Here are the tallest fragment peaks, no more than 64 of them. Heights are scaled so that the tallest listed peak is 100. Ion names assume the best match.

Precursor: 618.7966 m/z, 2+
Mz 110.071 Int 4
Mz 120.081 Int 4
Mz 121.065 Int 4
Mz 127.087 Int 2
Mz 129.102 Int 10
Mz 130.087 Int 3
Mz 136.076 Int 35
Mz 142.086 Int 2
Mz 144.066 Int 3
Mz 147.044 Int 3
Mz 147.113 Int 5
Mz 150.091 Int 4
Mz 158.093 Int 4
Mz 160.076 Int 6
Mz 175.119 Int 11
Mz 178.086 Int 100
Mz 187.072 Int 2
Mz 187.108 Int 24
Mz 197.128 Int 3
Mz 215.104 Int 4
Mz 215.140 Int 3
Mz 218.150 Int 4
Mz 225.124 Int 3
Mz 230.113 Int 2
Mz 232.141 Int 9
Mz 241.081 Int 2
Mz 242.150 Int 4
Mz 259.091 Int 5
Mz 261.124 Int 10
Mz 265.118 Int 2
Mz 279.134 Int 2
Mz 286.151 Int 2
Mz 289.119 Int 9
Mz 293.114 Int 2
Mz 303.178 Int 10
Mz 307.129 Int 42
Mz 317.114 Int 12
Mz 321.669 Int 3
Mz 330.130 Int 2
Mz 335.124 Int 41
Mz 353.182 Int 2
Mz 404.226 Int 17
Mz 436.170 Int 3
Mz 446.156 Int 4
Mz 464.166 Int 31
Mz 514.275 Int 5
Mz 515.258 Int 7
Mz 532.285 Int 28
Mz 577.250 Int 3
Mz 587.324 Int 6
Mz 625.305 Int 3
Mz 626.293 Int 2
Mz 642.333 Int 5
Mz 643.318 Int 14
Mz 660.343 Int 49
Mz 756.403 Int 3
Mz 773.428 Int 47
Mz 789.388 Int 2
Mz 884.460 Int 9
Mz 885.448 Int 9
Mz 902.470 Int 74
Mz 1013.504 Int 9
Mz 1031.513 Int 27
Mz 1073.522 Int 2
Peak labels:
175.119	y(1) +R
232.141	y(2) +G
303.178	y(3) +A
404.226	y(4) +T
532.285	y(5) +Q
660.343	y(6) +Q
773.428	y(7) +L
902.470	y(8) +E
1031.513	y(9) +E
335.124	b(2) +[Acetyl]-YE
464.166	b(3) +E
577.250	b(4) +L
158.093	y(1)-NH3
286.151	y(3)-NH3
514.275	y(5)-H2O
515.258	y(5)-NH3
642.333	y(6)-H2O
643.318	y(6)-NH3
321.669	y(6)-H2O++
756.403	y(7)-NH3
884.460	y(8)-H2O
885.448	y(8)-NH3
1013.504	y(9)-H2O
317.114	b(2)-H2O
446.156	b(3)-H2O
178.086	a(1)
307.129	a(2)
436.170	a(3)
230.113	internal-QT
241.081	internal-EE-H2O
242.150	internal-LQ
259.091	internal-EE
136.076	immonium Y
Matches: {"[Acetyl]-YEELQQTAGR": "medium"}

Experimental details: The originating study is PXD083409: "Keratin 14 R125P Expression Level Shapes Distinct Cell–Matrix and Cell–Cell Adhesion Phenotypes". Source organism: Homo sapiens. Recorded for this sample: material: integrin adhesion complexes from keratinocytes; time: 72 h culture; extract: DTBP-crosslinked integrin adhesion complex isolation, in-gel trypsin digestion. Protein cleavage by trypsin. For these measurements the instrument was Q Exactive HF.